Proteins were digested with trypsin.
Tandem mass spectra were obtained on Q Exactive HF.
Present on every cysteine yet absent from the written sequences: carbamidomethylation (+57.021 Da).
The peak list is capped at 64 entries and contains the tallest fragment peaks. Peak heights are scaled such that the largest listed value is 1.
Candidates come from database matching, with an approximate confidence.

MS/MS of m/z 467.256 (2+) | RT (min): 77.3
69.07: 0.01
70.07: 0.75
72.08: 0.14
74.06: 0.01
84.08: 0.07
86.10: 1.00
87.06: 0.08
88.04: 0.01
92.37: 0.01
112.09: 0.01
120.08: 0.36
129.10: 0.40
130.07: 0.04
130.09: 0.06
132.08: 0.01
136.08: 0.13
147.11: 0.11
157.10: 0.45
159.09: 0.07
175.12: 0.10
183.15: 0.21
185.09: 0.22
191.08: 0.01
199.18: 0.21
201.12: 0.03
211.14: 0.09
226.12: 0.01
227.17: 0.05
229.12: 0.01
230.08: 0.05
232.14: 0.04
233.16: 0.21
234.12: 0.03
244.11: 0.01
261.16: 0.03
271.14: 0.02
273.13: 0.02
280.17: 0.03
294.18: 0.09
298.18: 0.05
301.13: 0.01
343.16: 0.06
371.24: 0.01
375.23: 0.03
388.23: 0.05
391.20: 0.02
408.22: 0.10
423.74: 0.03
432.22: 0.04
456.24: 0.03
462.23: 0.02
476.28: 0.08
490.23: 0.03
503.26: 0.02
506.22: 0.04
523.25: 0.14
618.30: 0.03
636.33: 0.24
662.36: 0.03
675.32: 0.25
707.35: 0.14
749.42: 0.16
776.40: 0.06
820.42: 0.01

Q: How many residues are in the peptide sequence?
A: The peptide is 8 residues long.

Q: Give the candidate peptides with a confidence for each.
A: SPLIDNFK
Confidence: almost certain, 99%
Alternatives: none in contention

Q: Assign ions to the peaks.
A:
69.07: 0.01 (?)
70.07: 0.75 (immonium P)
72.08: 0.14 (?)
74.06: 0.01 (?)
84.08: 0.07 (immonium K-NH3)
86.10: 1.00 (immonium L/I)
87.06: 0.08 (immonium N)
88.04: 0.01 (immonium D)
92.37: 0.01 (?)
112.09: 0.01 (?)
120.08: 0.36 (immonium F)
129.10: 0.40 (y1-H2O)
130.07: 0.04 (?)
130.09: 0.06 (y1-NH3)
132.08: 0.01 (?)
136.08: 0.13 (?)
147.11: 0.11 (y1)
157.10: 0.45 (a2)
159.09: 0.07 (?)
175.12: 0.10 (?)
183.15: 0.21 (PL-CO internal)
185.09: 0.22 (b2)
191.08: 0.01 (?)
199.18: 0.21 (LI-CO internal)
201.12: 0.03 (ID-CO internal)
211.14: 0.09 (PL internal)
226.12: 0.01 (?)
227.17: 0.05 (LI internal)
229.12: 0.01 (ID internal)
230.08: 0.05 (DN internal)
232.14: 0.04 (?)
233.16: 0.21 (?)
234.12: 0.03 (?)
244.11: 0.01 (?)
261.16: 0.03 (?)
271.14: 0.02 (?)
273.13: 0.02 (?)
280.17: 0.03 (b3-H2O)
294.18: 0.09 (y2)
298.18: 0.05 (b3)
301.13: 0.01 (?)
343.16: 0.06 (IDN internal)
371.24: 0.01 (?)
375.23: 0.03 (?)
388.23: 0.05 (?)
391.20: 0.02 (y3-NH3)
408.22: 0.10 (y3)
423.74: 0.03 (y7^2)
432.22: 0.04 (?)
456.24: 0.03 (LIDN internal)
462.23: 0.02 (?)
476.28: 0.08 (?)
490.23: 0.03 (IDNF internal)
503.26: 0.02 (?)
506.22: 0.04 (y4-NH3)
523.25: 0.14 (y4)
618.30: 0.03 (?)
636.33: 0.24 (y5)
662.36: 0.03 (?)
675.32: 0.25 (?)
707.35: 0.14 (?)
749.42: 0.16 (y6)
776.40: 0.06 (?)
820.42: 0.01 (?)

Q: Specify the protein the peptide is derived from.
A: NmrA-like domain-containing protein (C6TET4), residues 48 to 55 (not unique: other genes encoding it, 2).

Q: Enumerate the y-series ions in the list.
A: y1, y2, y3, y4, y5, y6 and y7.

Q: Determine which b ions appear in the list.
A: b2 and b3.

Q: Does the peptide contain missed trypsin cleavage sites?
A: Zero.